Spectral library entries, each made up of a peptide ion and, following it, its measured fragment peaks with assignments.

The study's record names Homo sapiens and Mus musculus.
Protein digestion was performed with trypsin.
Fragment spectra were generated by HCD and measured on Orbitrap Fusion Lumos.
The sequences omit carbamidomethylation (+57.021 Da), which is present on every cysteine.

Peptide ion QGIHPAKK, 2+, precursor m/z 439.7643
147.113 [78.76] (y1)
156.077 [11.44]
159.040 [9.55]
178.281 [25.71]
199.108 [9.95]
209.092 [26.81]
216.134 [18.03]
226.119 [51.27]
234.145 [41.60]
244.129 [29.13]
252.098 [15.45]
270.109 [10.44]
275.208 [13.90] (y2)
290.682 [9.97] (y5(2+))
297.193 [23.36] (internal PAK)
300.696 [10.91]
301.197 [16.47]
381.206 [16.28]
386.883 [11.69]
390.225 [9.70]
391.209 [40.26]
393.728 [21.24]
394.228 [23.99]
412.304 [9.64]
418.220 [28.30] (b4-18)
419.205 [47.09] (b4-17)
422.247 [13.22]
425.225 [30.44]
430.759 [67.58] (precursor-18(2+))
431.252 [84.18] (precursor-17(2+))
433.885 [12.04]
443.298 [85.06] (y4)
444.283 [10.44]
451.241 [23.38]
451.742 [33.69]
497.762 [9.83]
498.255 [14.40]
500.799 [100.00]
506.266 [22.07]
506.763 [68.90]
515.271 [24.48] (b5-18)
515.772 [29.96]
520.764 [11.04]
569.231 [10.15]
579.819 [9.95]
580.358 [10.27] (y5)
586.310 [10.88] (b6-18)
587.298 [10.97] (b6-17)
600.383 [10.24]
640.343 [18.62]
658.357 [9.95]
668.338 [10.67]
714.406 [13.43] (b7-18)
715.395 [22.88] (b7-17)
733.402 [11.17]
750.463 [11.61] (y7)
756.371 [10.13]
773.384 [12.48]
779.370 [12.84]
786.445 [10.04]
787.451 [11.48]
866.411 [10.84]
867.403 [10.46]
884.432 [15.88]
Reliability: confident, 98%

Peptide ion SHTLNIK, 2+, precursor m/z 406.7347
141.066 [4.01]
143.118 [14.87]
147.113 [49.95] (y1)
147.987 [5.30]
147.996 [11.73]
148.006 [7.48]
148.015 [5.15]
152.082 [6.91]
156.077 [4.46]
159.076 [4.82]
166.061 [5.02]
167.093 [9.61]
178.275 [13.12]
179.093 [5.58]
180.077 [4.48]
186.088 [3.59]
187.144 [5.89] (internal TL-28)
195.088 [12.38]
197.103 [22.79] (a2)
197.128 [7.85] (internal TL-18)
200.139 [8.00] (internal LN-28)
207.088 [7.41] (b2-18)
208.072 [22.97]
215.139 [9.48] (internal TL)
225.098 [100.00] (b2)
228.134 [7.65] (internal LN)
239.114 [4.37] (internal HT)
250.129 [4.04]
260.197 [19.23] (y2)
264.110 [4.33]
308.136 [6.67] (b3-18)
311.172 [3.67] (internal TLN-18)
326.146 [14.64] (b3)
329.182 [32.25] (internal TLN)
342.699 [11.23]
343.172 [3.56]
354.214 [25.24] (y6-18(2+))
357.213 [5.04] (y3-17)
363.219 [30.08] (y6(2+))
364.877 [5.86]
374.240 [14.45] (y3)
388.233 [4.55]
397.730 [35.30] (precursor-18(2+))
414.273 [6.27]
421.219 [6.90] (b4-18)
439.230 [8.17] (b4)
442.267 [6.67] (internal TLNI)
466.244 [4.80] (internal HTLN)
468.994 [4.83]
469.245 [6.12]
487.324 [19.12] (y4)
525.280 [3.94] (a5)
535.263 [18.87] (b5-18)
553.274 [29.83] (b5)
570.361 [5.25] (y5-18)
582.776 [3.67]
588.372 [79.74] (y5)
598.359 [3.70]
619.285 [4.34]
641.409 [8.48]
648.347 [10.52] (b6-18)
666.357 [8.14] (b6)
669.384 [4.38]
684.280 [4.16]
Reliability: confident, 99%

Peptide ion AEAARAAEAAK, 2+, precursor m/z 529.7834
147.113 [30.06] (y1)
155.081 [1.91]
173.092 [7.98] (a2)
178.279 [11.36]
200.139 [3.62] (y2-18)
201.087 [12.04] (b2)
218.139 [1.27]
218.150 [17.61] (y2)
244.166 [2.44]
272.124 [2.97] (b3)
289.187 [18.25] (y3)
321.172 [2.31] (b7(2+))
355.195 [1.39]
366.880 [1.17]
376.198 [1.17]
376.505 [3.01]
376.841 [1.13]
385.693 [7.71] (b8(2+))
387.162 [1.11]
390.520 [100.00]
390.854 [65.55]
391.188 [24.93]
393.721 [5.96]
407.213 [3.19]
414.689 [1.63]
418.229 [2.30] (y4)
421.212 [6.24] (b9(2+))
429.743 [25.92] (y9(2+))
429.776 [1.14]
456.211 [1.42]
473.899 [2.38]
474.235 [3.78]
474.569 [1.34]
480.748 [1.50]
486.350 [1.11]
489.267 [1.90] (y5)
494.263 [8.47] (y10(2+))
499.261 [4.54] (b5)
511.773 [1.88]
512.264 [2.67]
516.276 [1.50]
517.238 [2.04]
520.777 [5.47] (precursor-18(2+))
521.271 [4.11] (precursor-17(2+))
543.264 [3.29]
560.304 [2.56] (y6)
570.299 [5.37] (b6)
585.276 [6.55]
613.342 [1.21] (a7)
641.336 [8.75] (b7)
684.372 [1.47]
712.373 [4.48]
716.400 [1.87] (y7)
742.382 [3.79] (a8)
770.378 [42.95] (b8)
787.438 [3.46] (y8)
813.418 [4.97] (a9)
841.415 [41.10] (b9)
858.476 [12.01] (y9)
884.455 [22.69] (a10)
912.450 [75.33] (b10)
929.477 [4.76]
930.461 [13.33]
987.516 [1.36] (y10)
Reliability: confident, 99%

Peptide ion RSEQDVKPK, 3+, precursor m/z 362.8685
147.113 [21.86] (y1)
156.077 [3.98]
157.109 [4.78]
178.276 [4.96]
187.108 [4.43]
216.146 [4.65] (a2)
226.130 [7.01] (b2-18)
226.155 [35.99] (y2-18)
227.114 [3.75] (b2-17)
227.139 [9.30] (y2-17)
228.171 [6.43] (internal VK)
236.168 [27.17] (y4(2+))
240.135 [5.74]
244.141 [33.81] (b2)
244.166 [100.00] (y2)
258.145 [6.05]
261.167 [8.33]
271.662 [11.90]
275.126 [3.72]
285.659 [33.06]
325.162 [4.22]
328.204 [4.57]
342.202 [9.82]
345.189 [29.17] (a3)
349.199 [3.78] (y6-17(2+))
354.251 [11.60] (y3-18)
355.173 [4.00] (b3-18)
355.234 [4.79] (y3-17)
357.195 [5.99] (precursor-17(3+))
372.200 [5.01]
372.261 [41.72] (y3)
373.184 [63.28] (b3)
390.210 [50.78]
392.725 [27.47]
395.192 [4.58]
406.723 [35.33]
415.236 [12.50]
456.755 [9.81]
457.249 [10.66]
461.747 [5.86]
462.241 [5.35]
470.752 [15.48] (b8(2+))
471.330 [13.16] (y4)
473.247 [5.03] (a4)
479.265 [5.71]
479.758 [14.04]
484.215 [4.27] (b4-17)
501.242 [19.52] (b4)
527.258 [7.06]
544.284 [10.64]
553.285 [11.54]
581.232 [18.31]
582.227 [4.03]
586.357 [15.03] (y5)
598.258 [5.93] (b5-18)
599.243 [38.33] (b5-17)
616.269 [71.78] (b5)
666.369 [5.71]
680.300 [3.80]
697.389 [3.78] (y6-17)
698.312 [5.35] (b6-17)
715.337 [10.41] (b6)
795.412 [3.94]
843.432 [5.16] (b7)
Reliability: confident, 99%

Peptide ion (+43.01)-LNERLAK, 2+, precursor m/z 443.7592
147.113 [45.73] (y1)
157.097 [9.70] (b1)
159.092 [29.98]
169.086 [4.44]
183.113 [9.06]
187.144 [4.86]
200.140 [4.20] (y2-18)
210.026 [5.36]
211.108 [4.31]
218.150 [9.49] (y2)
228.135 [8.29]
244.093 [6.32] (internal NE)
260.197 [9.61]
327.202 [5.01]
328.115 [8.26]
333.193 [10.53]
365.715 [15.44] (y6(2+))
413.743 [8.95]
422.257 [85.21]
429.221 [4.51]
435.246 [57.32] (precursor-17(2+))
487.336 [13.01] (y4)
501.304 [11.93]
513.279 [4.89] (internal NERL)
529.300 [25.12]
539.258 [9.28] (b4-17)
542.258 [4.75]
545.341 [5.80]
556.284 [11.88] (b4)
584.316 [4.82]
587.305 [11.30]
590.765 [4.76]
598.368 [7.85] (y5-18)
599.273 [7.73]
599.774 [11.04]
602.327 [11.00]
607.786 [8.26]
608.286 [10.47]
614.258 [5.19]
616.378 [26.64] (y5)
626.363 [5.58]
633.345 [4.61]
641.373 [6.22] (a5)
652.342 [7.40] (b5-17)
658.425 [9.64]
669.369 [10.42] (b5)
695.385 [10.39]
697.399 [16.99]
712.411 [23.19] (y6-18)
713.396 [21.25] (y6-17)
715.407 [5.37]
719.373 [6.00]
720.376 [9.83]
723.380 [22.29] (b6-17)
730.421 [100.00] (y6)
740.405 [28.05] (b6)
741.391 [22.64]
758.417 [5.69]
769.294 [5.01]
787.467 [11.80]
857.434 [4.90]
865.352 [4.96]
882.377 [7.62]
888.515 [10.38]
Reliability: probable, 90%

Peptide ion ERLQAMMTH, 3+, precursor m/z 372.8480
143.118 [41.41]
147.113 [15.22]
156.077 [100.00] (y1)
170.060 [7.67]
171.113 [5.75]
175.090 [3.97]
195.088 [3.91]
199.108 [4.10]
199.181 [5.49]
203.103 [11.75]
218.150 [6.10]
231.098 [6.68]
235.094 [3.66]
239.114 [22.36] (y2-18)
241.148 [7.25]
248.161 [5.85]
255.146 [4.14] (b4-18(2+))
257.125 [48.63] (y2)
268.141 [23.82] (b2-18)
269.125 [18.19] (b2-17)
277.159 [4.52]
286.151 [21.72] (b2)
287.008 [5.79]
327.203 [3.56]
331.234 [3.75]
331.709 [5.98]
334.870 [6.40]
345.214 [39.45]
353.230 [8.94]
355.070 [4.00]
357.068 [9.09]
370.155 [7.73] (y3-18)
371.241 [6.80] (a3)
381.225 [30.83] (b3-18)
388.165 [41.87] (y3)
398.251 [37.72] (internal RLQ)
399.235 [10.63] (b3)
402.271 [5.48]
416.262 [18.69]
426.246 [4.30]
460.241 [6.77]
480.282 [4.28]
481.288 [4.33]
492.257 [6.56]
492.304 [6.20]
499.299 [8.90] (a4)
509.283 [16.47] (b4-18)
515.356 [14.03]
519.206 [19.15] (y4)
527.294 [28.96] (b4)
535.299 [9.97]
552.326 [10.11]
553.310 [12.68]
563.294 [13.05]
570.336 [23.21] (a5)
570.375 [3.99]
573.324 [12.56]
574.327 [18.92]
580.320 [9.17] (b5-18)
581.306 [11.91] (b5-17)
590.243 [8.91] (y5)
598.331 [21.96] (b5)
630.393 [3.85]
644.398 [5.43]
Reliability: confident, 99%